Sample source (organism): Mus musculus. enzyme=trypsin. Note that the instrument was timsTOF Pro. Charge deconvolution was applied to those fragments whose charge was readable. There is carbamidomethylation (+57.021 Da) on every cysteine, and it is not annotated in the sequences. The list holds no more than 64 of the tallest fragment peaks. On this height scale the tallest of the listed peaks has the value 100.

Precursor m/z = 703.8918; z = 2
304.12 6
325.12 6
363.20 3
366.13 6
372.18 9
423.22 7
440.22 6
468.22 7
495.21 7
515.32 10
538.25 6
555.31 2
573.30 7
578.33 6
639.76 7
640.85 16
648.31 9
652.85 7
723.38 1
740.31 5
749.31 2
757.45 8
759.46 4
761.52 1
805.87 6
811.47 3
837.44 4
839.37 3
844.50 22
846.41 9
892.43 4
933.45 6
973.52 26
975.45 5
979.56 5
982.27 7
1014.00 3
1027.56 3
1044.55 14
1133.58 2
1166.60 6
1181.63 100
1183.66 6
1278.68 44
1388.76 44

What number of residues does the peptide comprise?
Length: 12 residues.

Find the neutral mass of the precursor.
With 1.00728 as the proton mass, (m/z − 1.00728) × 2 = 1405.769 Da.

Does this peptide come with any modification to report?
No.

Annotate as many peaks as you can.
1181.63 -> y10, 1278.68 -> y11, 973.52 -> y8, 844.50 -> y7, 1044.55 -> y9, 515.32 -> y4, 757.45 -> y6, 892.43 -> b8, 363.20 -> b3, 1133.58 -> b10

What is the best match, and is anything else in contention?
{"KPHAESLELQVR": "99%"}